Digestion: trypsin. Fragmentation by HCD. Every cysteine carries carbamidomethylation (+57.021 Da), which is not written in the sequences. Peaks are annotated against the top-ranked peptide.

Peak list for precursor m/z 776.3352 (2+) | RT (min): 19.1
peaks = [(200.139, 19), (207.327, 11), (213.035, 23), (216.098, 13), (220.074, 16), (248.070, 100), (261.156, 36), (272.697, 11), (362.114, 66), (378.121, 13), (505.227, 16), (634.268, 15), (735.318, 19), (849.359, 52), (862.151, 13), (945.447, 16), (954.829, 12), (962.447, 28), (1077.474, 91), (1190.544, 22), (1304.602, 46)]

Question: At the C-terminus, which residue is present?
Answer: K = lysine.

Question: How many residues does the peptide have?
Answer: 13 residues long.

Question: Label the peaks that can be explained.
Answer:
- 261.156: y2 +NK
- 505.227: y4 +DE
- 634.268: y5 +E
- 735.318: y6 +T
- 849.359: y7 +N
- 962.447: y8 +I
- 1077.474: y9 +D
- 1304.602: y11 +NI
- 248.070: b2 +SC
- 362.114: b3 +N
- 220.074: a2
- 216.098: int NT

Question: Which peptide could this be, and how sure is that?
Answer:
* SCNIDINTEDENK (99%)

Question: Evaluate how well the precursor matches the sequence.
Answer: Computed m/z 776.3332, giving +2.6 ppm error.